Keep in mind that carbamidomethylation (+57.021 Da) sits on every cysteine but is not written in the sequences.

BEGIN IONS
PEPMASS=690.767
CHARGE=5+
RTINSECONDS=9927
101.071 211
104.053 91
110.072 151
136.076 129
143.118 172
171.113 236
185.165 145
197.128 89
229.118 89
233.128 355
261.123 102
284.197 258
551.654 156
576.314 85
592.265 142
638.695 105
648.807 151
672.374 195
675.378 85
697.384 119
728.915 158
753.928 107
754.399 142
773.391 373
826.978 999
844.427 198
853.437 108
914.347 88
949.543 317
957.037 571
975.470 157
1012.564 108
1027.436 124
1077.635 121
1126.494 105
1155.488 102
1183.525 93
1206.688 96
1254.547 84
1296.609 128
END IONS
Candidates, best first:
1. LGLVECMNHELLQPYPVLHEKPGDLVAHIK - probable
Calculated monoisotopic mass: 3448.7999 Da | Bonds covered: 11 of 29 | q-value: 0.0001 | Neutral mass: 3448.799 Da | Order not fixed by the main ion series: L1-G2, V4-E10, L12-Q13, P14-Y15, P16-V17, P22-K30
Peaks accounted for: 101.071 is imm(Q), 104.053 is imm(M), 110.072 is imm(H), 136.076 is imm(Y), 143.118 is a2, 171.113 is b2, 197.128 is internal PV, 229.118 is internal VE, 233.128 is internal PY-CO, 261.123 is internal PY, 284.197 is b3, 551.654 is y15+++, 576.314 is internal PVLHE, 592.265 is b10++, 648.807 is b11++, 672.374 is y12++, 728.915 is y13++, 826.978 is y15++, 949.543 is y9, 957.037 is y17++, 1077.635 is y10, 1183.525 is b10, 1206.688 is y11, 1296.609 is b11

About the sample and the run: Digest: trypsin. The instrument in this experiment was Q Exactive.